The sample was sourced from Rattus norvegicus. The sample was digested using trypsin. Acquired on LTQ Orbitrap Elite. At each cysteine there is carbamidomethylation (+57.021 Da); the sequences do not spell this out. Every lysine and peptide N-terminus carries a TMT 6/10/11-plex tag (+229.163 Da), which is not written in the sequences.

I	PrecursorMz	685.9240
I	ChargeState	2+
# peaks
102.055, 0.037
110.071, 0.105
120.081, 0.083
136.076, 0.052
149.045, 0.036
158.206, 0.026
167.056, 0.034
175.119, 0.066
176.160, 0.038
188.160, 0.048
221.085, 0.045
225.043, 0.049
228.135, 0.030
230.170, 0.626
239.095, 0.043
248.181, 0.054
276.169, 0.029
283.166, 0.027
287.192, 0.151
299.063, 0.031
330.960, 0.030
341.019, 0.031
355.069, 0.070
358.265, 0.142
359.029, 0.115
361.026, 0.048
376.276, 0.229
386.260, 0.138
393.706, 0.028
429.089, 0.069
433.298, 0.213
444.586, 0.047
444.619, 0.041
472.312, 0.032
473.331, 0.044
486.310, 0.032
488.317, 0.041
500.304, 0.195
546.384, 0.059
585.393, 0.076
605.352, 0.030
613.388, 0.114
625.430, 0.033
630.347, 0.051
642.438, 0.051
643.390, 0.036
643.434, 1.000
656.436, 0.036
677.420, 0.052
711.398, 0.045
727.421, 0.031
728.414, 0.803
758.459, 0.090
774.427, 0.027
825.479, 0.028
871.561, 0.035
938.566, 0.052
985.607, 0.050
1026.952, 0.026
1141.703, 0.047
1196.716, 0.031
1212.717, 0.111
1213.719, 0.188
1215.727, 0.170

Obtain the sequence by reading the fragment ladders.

From precursor m/z 685.9240 and charge 2+, the neutral mass comes to 1369.833 Da.

y ladder as read from the C-terminus, with water plus a proton (19.018) as the base:
y1 376.276: +357.258 = K(+229.16)
y2 433.298: +57.022 = G
y3 546.384: +113.086 = L/I
y4 643.434: +97.050 = P
y5 758.459: +115.025 = D
MH+ - last y ion: 612.38 = unidentified residues

b series, reading in from the N-terminus, initial value a proton (1.007):
b1 287.192: +286.185 = G with the terminal +229.16
b2 386.260: +99.068 = V
b3 500.304: +114.044 = N
b4 613.388: +113.084 = L/I
b5 728.414: +115.026 = D

Result: GVNLDPLGK, 1369.833 Da (calculated). Note that the steps do not separate L from I.

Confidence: 0.99
What each peak is: y1 = 376.276, y2 = 433.298, y3 = 546.384, y4 = 643.434, y5 = 758.459, b1 = 287.192, b2 = 386.260, b3 = 500.304, b4 = 613.388, b5 = 728.414, a2 = 358.265, a3 = 472.312, a4 = 585.393, internal NL = 228.135, intact tag = 230.170